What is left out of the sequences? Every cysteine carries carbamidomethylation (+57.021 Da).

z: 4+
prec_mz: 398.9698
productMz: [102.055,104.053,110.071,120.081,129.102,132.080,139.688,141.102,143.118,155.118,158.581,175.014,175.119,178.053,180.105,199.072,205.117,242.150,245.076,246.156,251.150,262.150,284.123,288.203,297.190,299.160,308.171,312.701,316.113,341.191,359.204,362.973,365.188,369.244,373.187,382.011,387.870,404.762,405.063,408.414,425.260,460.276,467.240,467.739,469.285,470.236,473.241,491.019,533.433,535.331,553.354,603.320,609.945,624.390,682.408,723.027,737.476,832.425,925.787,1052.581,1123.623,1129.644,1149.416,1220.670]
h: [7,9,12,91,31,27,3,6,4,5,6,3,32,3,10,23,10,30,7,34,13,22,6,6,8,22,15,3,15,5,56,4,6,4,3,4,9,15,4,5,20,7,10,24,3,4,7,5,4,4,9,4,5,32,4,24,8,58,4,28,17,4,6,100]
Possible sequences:
- AGLMPADEAIAKHLR (99%)
Chemical formula: C69H117N21O20S | Theoretical neutral mass: 1591.8504 Da | Precursor mass error: -0.2 ppm | Cleavages seen: 12 of 14 | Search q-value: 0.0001 | Source protein: GTPase Der (der, P0A6P6) | Neutral mass: 1591.850 Da | Order not shown by the fragments: A1-L3
Annotation:
1220.670 y11
624.390 y5
175.119 y1
242.150 b3
1052.581 y9
425.260 y3
1123.623 y10
316.113 int. ADE
404.762 y7^2
110.071 imm. H
553.354 y4
104.053 imm. M
737.476 y6
460.276 y8-H2O^2
102.055 imm. E
288.203 y2
284.123 int. PAD
369.244 y6^2
470.236 b5
312.701 y5^2
373.187 b4
469.285 y8^2

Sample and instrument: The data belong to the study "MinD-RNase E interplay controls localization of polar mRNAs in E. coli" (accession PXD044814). The biological material was derived from Escherichia coli. Conditions of this sample: strain: chi1488 (minicell-producing); material: minicells (cell poles); extract: anti-GFP pull-down of MS2-GFP-bound RNA, on-bead tryptic digest. Digestion enzyme: trypsin. Which instrument? Q Exactive Plus. Multiply charged fragments may be listed at their singly charged m/z, since the data were charge-deconvoluted.